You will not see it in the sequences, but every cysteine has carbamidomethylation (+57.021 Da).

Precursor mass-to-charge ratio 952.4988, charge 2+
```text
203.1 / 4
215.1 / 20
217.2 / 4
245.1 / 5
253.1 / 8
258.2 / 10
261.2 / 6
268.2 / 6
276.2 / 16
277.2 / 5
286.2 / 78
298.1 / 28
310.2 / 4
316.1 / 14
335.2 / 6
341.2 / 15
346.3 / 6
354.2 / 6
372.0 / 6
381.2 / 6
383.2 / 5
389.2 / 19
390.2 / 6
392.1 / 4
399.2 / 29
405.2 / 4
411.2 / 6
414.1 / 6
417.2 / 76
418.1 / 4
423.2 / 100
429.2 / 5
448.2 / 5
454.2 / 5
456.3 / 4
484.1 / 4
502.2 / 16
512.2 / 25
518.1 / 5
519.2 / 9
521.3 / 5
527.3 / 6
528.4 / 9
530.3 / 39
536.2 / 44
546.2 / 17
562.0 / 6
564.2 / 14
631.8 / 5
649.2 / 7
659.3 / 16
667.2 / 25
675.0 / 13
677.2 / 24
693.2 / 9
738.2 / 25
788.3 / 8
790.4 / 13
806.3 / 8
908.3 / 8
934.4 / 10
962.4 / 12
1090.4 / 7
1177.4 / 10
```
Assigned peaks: 335.2 y2, 448.2 y3, 519.2 y4, 677.2 y6, 790.4 y7, 962.4 y9, 1090.4 y10, 546.2 y10²⁺, 1177.4 y11, 298.1 b3, 411.2 b4, 512.2 b5, 502.2 y4-NH3, 383.2 a4, 659.3 y6-H2O or y13-H2O²⁺
Candidate sequences:
#1 IALITGASSQGDIGTAICR, 99%
Formula: C79H138N24O28S | Error: -0.1 ppm | Explained intensity: 21% | Taxon: Bacillus subtilis

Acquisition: Taxonomy: Bacillus subtilis subsp. subtilis NCIB 3610 = ATCC 6051 = DSM 10. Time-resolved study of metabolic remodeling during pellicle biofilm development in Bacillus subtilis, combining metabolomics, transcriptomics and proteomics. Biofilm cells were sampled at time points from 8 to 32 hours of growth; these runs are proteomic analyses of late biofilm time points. Cell pellets lysed in 6 M guanidine HCl with heating, methanol precipitation, reduction/alkylation (TCEP/CAA) in urea, overnight trypsin digestion, Strata-X desalting; peptides analysed by nanoLC-MS/MS on Orbitrap instruments. The sample: strain: NCIB 3610; material: pellicle biofilm cells; time: 28 h. The protein sample was treated with trypsin for digestion. Fragmented by HCD. Fragment tolerance: 0.5 m/z.